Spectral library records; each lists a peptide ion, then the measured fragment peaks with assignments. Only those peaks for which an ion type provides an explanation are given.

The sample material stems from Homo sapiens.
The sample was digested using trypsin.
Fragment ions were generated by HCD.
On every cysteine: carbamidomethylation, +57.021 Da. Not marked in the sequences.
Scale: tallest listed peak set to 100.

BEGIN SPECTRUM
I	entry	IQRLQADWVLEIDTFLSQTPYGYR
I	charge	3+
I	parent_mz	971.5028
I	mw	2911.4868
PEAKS
655.3185 <100> y5
756.3654 <66> y6
1084.5416 <62> y9
1110.6042 <46> b9
884.4244 <37> y7
1352.7268 <31> b11
825.4576 <26> b7
1223.6855 <24> b10
676.8679 <24> b11^2
1011.5364 <24> b8
1231.6052 <22> y10
243.1333 <20> internal LE
1447.6907 <20> y12
159.0914 <19> immonium W
555.8045 <18> b9^2
175.1187 <15> y1
1332.6582 <15> y11
612.3455 <13> b10^2
395.2035 <12> y3
953.4421 <11> y8-H2O
506.2717 <10> b8^2
120.0809 <10> immonium F
638.2917 <9> y5-NH3
1082.6040 <9> a9
841.4520 <9> b14^2
954.4330 <9> y8-NH3
1465.8159 <9> b12
639.3915 <8> b5
215.1384 <8> internal LE-CO
1066.5260 <8> y9-H2O
398.2497 <8> b3
867.4041 <7> y7-NH3
832.4406 <7> b14-H2O^2
338.1808 <7> y2
242.1487 <7> b2
1429.6613 <7> y12-H2O
217.0813 <6> internal DT
733.4047 <6> b12^2
471.2432 <6> internal LEID
1581.8337 <6> b13 isotope
312.1543 <6> internal IDT-H2O
373.1475 <6> internal ADW
221.1271 <5> internal TF-CO
1543.7539 <5> y13-NH3
302.1127 <5> internal DW
330.1648 <5> internal IDT
866.4142 <5> y7-H2O
318.1433 <5> internal PYG
342.2000 <5> internal VLE
472.2197 <5> internal ADWV
317.1444 <5> internal SQT
710.4255 <5> b6
286.1548 <4> internal WV
1580.8251 <4> b13
477.2326 <4> y8-H2O^2
790.9227 <4> b13^2
905.9668 <4> b15-H2O^2
213.1592 <4> internal VL
1314.6375 <4> y11-H2O
547.2937 <4> b9-NH3^2
249.1220 <4> internal TF
1195.6857 <4> a10
1689.8033 <4> y14
401.1799 <3> internal DWV
558.2651 <3> y4
1672.7833 <2> y14-NH3
258.1603 <2> internal WV-CO
216.0974 <2> internal SQ
1542.7421 <2> y13-H2O
511.3365 <2> b4
356.2158 <2> internal LEI
229.1164 <2> internal ID
END SPECTRUM
Estimated confidence: 99%

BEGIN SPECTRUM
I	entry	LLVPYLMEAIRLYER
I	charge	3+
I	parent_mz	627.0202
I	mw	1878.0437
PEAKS
777.4068 <100> y12^2
227.1742 <57> b2
199.1795 <48> a2
136.0749 <25> immonium Y
826.9405 <24> y13^2
175.1182 <22> y1
728.8804 <20> y11^2
647.3502 <19> y10^2
233.1272 <15> internal PY-CO
261.1219 <12> internal PY
518.6047 <8> y12^3
590.8088 <6> y9^2
102.0547 <6> immonium E
104.0525 <5> immonium M
169.1324 <5> internal VP-CO
768.8960 <3> y12-NH3^2
460.7650 <3> y7^2
374.2054 <3> internal PYL
768.4033 <2> y12-H2O^2
197.1270 <2> internal VP
326.2427 <2> b3
1032.5359 <2> y8-NH3
1163.5878 <2> y9-NH3
883.4769 <2> y14^2
END SPECTRUM
Estimated confidence: 99%

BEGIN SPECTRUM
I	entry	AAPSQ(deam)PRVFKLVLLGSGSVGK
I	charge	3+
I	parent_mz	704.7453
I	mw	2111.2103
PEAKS
591.3090 <100> y7
817.4771 <62> y9
985.5777 <38> y19^2
657.3849 <34> y19^3
916.5490 <29> y10
129.1021 <27> y1-H2O
829.5121 <24> y16^2 isotope
829.0076 <21> y16^2
296.1240 <19> internal PSQ(deam)-H2O
204.1340 <18> y2
115.0872 <16> a2
303.2024 <14> y3
314.1347 <13> internal PSQ(deam)
447.2572 <13> y5
1029.6238 <13> y11
598.8483 <12> b11^2
147.1129 <12> y1
130.0866 <12> y1-NH3
534.2880 <12> y6
628.3946 <11> internal PRVFK
937.0493 <10> y18^2
589.8348 <10> b11-H2O^2
390.2352 <6> y4
573.2968 <5> y7-H2O
143.0816 <5> b2
186.1241 <4> y2-H2O
346.1758 <4> b7-H2O^2
686.3856 <3> y8-H2O
120.0814 <3> immonium F
326.2426 <3> internal LVL
202.0816 <2> internal GSG
END SPECTRUM
Estimated confidence: 98%

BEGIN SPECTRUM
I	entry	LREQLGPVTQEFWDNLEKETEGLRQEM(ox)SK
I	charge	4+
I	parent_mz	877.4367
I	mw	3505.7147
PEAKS
1054.9988 <100> y17^2
1128.5349 <77> y18^2
697.4011 <75> b6
961.9608 <71> y16^2
893.5213 <69> b8
873.4312 <67> precursor-NH3^4 isotope
1193.0568 <57> y19^2
873.1859 <55> precursor-NH3^4
626.3391 <53> b11^2
861.9376 <36> precursor-CH4SO^4 2nd isotope
861.6864 <36> precursor-CH4SO^4 isotope
497.7886 <36> b9^2
994.5735 <34> b9
904.4472 <33> y15^2
1251.6688 <33> b11
861.4393 <30> precursor-CH4SO^4
640.3810 <29> b5
397.7302 <27> b7^2
1023.0066 <24> y17-CH4SO^2
1398.7351 <24> b12
1307.6003 <23> y21^2
752.6925 <22> y18^3
1257.0862 <21> y20^2
872.0776 <21> y21^3
1184.5428 <19> y19-NH3^2
703.6708 <19> y17^3
120.0810 <18> immonium F
790.8817 <18> y13^2
561.8190 <18> b10^2
159.0922 <18> immonium W
230.1136 <17> internal TQ
1122.6210 <16> b10
1120.0345 <16> y18-NH3^2
929.9651 <15> y16-CH4SO^2
447.2664 <14> b8^2
359.1570 <14> internal TQE
726.3665 <14> y12^2
527.2932 <14> b4
488.7831 <13> b9-H2O^2
1046.4932 <13> y17-NH3^2
1248.5593 <13> y20-NH3^2
349.2031 <13> b6^2
617.8275 <12> b11-NH3^2
1096.5342 <12> y18-CH4SO^2
1161.0586 <12> y19-CH4SO^2
552.8166 <12> b10-H2O^2
258.1089 <11> internal EQ
865.5268 <10> a8
976.5541 <10> b9-H2O
1299.1063 <10> y21-NH3^2
795.7076 <10> y19^3
1275.6027 <9> y21-CH4SO^2
838.3876 <9> y20^3
964.4887 <9> y8
101.0708 <9> immonium Q
482.7475 <9> y8^2
603.2958 <9> y15^3
937.4396 <7> y23^3
641.6437 <7> y16^3
1045.9921 <7> y17-H2O^2
850.4251 <7> b14^2
1184.0446 <6> y19-H2O^2
553.3105 <6> b10-NH3^2
952.9485 <6> y16-H2O^2
617.3269 <5> b11-H2O^2
END SPECTRUM
Estimated confidence: 99%

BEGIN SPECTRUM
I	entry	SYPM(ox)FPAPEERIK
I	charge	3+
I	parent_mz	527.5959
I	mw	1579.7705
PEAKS
223.1079 <100> a2
939.5254 <44> y8
245.0959 <43> internal PM(ox)
771.4396 <35> y6
136.0755 <28> immonium Y
392.1646 <26> internal PM(ox)F
1086.5903 <24> y9
147.1130 <22> y1
120.0807 <15> immonium F
129.1015 <11> y1-H2O
130.0858 <9> y1-NH3
674.3892 <9> y5
251.1018 <8> b2
842.4794 <7> y7
169.0971 <7> internal PA
665.8485 <6> y11^2
END SPECTRUM
Estimated confidence: 99%

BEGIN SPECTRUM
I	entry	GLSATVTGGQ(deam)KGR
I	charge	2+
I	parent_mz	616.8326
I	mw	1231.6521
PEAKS
704.3676 <100> y7
603.3196 <44> y6
904.4826 <38> y9
803.4348 <33> y8
240.1338 <30> b3-H2O
143.1176 <30> a2
171.1126 <18> b2
1062.5532 <18> y11
258.1441 <18> b3
311.1700 <13> b4-H2O
412.2170 <12> b5-H2O
175.1180 <11> y1
975.5075 <10> y10
242.1119 <9> internal SAT-H2O
452.7436 <9> y9^2
352.6866 <9> y7^2
360.2333 <8> y3
260.1224 <8> internal SAT
201.1224 <7> internal LS
586.2917 <7> y6-NH3
687.3376 <6> y7-NH3
531.7770 <6> y11^2
402.2330 <6> a5
430.2262 <6> b5
159.0759 <4> internal SA
173.1282 <4> internal LS-CO
488.2621 <4> y10^2
232.1396 <4> y2
157.1083 <3> y1-H2O
END SPECTRUM
Estimated confidence: 99%